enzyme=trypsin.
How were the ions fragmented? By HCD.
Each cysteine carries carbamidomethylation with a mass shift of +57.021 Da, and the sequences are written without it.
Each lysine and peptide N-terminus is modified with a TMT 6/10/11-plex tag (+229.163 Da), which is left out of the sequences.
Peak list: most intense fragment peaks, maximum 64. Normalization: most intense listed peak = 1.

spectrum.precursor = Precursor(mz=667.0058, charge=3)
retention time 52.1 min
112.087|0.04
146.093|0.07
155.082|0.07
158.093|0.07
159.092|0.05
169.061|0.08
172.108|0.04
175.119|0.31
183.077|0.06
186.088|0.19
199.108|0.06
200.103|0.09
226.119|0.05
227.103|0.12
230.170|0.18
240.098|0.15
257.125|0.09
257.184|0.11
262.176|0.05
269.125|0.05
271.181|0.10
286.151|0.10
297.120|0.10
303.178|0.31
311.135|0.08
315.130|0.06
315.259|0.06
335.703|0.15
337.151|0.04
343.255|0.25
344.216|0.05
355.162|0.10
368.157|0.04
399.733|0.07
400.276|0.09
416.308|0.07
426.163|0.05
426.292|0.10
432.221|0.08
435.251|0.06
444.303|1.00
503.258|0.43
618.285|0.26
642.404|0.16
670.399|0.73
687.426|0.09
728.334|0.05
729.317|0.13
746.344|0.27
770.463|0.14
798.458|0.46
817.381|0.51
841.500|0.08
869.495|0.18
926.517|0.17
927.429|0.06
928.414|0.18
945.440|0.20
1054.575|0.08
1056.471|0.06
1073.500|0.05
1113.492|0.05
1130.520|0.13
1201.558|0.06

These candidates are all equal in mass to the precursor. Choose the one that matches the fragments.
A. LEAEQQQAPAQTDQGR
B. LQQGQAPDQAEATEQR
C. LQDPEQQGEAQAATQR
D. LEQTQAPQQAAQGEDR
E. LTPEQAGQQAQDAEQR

E fits best.

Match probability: 99%
Peak identities: imm. R-17 at 112.087, y1-17 at 158.093, int(QA-28) at 172.108, y1 at 175.119, int(GQ) at 186.088, int(TP) at 199.108, int(QA) at 200.103, int(PE) at 227.103, cleaved tag at 230.170, int(QQ) at 257.125, y2-17 at 286.151, y2 at 303.178, int(AQD) at 315.130, a1 at 315.259, int(PEQ-18) at 337.151, b1 at 343.255, int(PEQ) at 355.162, a2 at 416.308, b2-18 at 426.292, y3 at 432.221, b2 at 444.303, y4 at 503.258, y5 at 618.285, a4 at 642.404, b4 at 670.399, y6-18 at 728.334, y6-17 at 729.317, y6 at 746.344, a5 at 770.463, b5 at 798.458, y7 at 817.381, a6 at 841.500, b6 at 869.495, b7 at 926.517, y8-18 at 927.429, y8-17 at 928.414, y8 at 945.440, b8 at 1054.575, y9-17 at 1056.471, y9 at 1073.500, y10-17 at 1113.492, y10 at 1130.520, y11 at 1201.558